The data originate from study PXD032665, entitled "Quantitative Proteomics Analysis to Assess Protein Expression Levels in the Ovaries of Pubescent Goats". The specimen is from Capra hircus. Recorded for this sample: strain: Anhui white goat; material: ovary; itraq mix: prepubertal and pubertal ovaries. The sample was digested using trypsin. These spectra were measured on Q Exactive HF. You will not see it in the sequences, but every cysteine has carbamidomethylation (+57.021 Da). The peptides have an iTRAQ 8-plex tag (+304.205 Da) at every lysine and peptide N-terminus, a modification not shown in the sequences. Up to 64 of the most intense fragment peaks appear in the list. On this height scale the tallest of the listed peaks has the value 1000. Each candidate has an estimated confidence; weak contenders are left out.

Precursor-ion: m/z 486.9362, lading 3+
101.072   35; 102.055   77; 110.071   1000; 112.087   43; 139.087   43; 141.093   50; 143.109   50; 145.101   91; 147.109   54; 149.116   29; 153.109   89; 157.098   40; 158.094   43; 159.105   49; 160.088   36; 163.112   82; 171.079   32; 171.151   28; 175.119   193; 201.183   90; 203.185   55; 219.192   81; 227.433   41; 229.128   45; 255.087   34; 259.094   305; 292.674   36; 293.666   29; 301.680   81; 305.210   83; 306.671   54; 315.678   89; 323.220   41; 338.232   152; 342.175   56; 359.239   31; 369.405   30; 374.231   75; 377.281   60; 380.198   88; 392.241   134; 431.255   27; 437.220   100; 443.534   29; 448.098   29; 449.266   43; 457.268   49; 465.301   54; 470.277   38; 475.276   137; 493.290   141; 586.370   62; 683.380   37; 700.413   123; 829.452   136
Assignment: STHENVQLAR (prob. 99%)
Calculated mass: 1457.7893 Da | Error: -1.8 ppm | Matched intensity: 59% | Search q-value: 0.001 | Precursor neutral mass: 1457.787 Da | Residues whose order the peaks leave open: V6-Q7, L8-A9
Annotation:
175.119 → y1+ +R
359.239 → y3+ +LA
586.370 → y5+ +VQ
700.413 → y6+ +N
829.452 → y7+ +E
392.241 → b1+ +S
493.290 → b2+ +T
315.678 → b3++ +H
380.198 → b4++ +E
437.220 → b5++ +N
158.094 → y1-NH3+
229.128 → y2-NH3+
470.277 → y4-NH3+
683.380 → y6-NH3+
475.276 → b2-H2O+
306.671 → b3-H2O++
465.301 → a2+
342.175 → internal NVQ
101.072 → imm Q
102.055 → imm E
110.071 → imm H
112.087 → imm R-NH3
305.210 → tag ion